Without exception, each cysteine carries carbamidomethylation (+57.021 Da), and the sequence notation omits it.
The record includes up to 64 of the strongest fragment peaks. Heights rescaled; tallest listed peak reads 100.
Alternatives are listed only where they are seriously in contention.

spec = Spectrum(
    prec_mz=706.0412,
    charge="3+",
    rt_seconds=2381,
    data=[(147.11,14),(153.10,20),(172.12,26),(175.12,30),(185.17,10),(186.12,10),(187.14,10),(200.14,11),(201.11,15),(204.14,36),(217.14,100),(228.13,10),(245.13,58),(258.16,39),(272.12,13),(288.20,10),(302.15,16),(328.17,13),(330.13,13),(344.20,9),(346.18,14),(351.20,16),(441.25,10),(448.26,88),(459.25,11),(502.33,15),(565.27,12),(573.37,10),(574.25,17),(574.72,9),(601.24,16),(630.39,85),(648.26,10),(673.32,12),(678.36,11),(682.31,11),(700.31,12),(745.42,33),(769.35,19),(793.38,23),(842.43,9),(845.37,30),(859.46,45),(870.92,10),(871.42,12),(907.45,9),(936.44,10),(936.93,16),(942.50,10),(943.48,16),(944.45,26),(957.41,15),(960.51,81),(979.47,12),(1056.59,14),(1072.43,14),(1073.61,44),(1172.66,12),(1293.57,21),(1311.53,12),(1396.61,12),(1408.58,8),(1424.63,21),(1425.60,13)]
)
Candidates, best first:
  MLVDDVGDVVITNDGATILR, probability 90%
Elemental formula: C90H154N24O32S; Error: +6.4 ppm; Explained intensity: 49%; Bond coverage: 15 of 19; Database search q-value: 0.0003; Precursor neutral mass: 2115.102 Da; Order not shown by the fragments: M1-L2, G7-D8, T17-I18
Peak labels: 175.12 y1+; 217.14 a2+; 245.13 b2+; 272.12 int. DVG; 288.20 y2+; 330.13 int. VDD; 344.20 b3+; 502.33 y4+; 573.37 y5+; 574.25 b5+; 630.39 y6+; 673.32 b6+; 745.42 y7+; 842.43 y8-NH3+; 845.37 b8+; 859.46 y8+; 942.50 y9-H2O+; 943.48 y9-NH3+; 944.45 b9+; 960.51 y9+; 1073.61 y10+; 1172.66 y11+

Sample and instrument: Derived from Trichuris suis. For digestion, trypsin was used. The mass spectrometer used for acquisition was Q Exactive.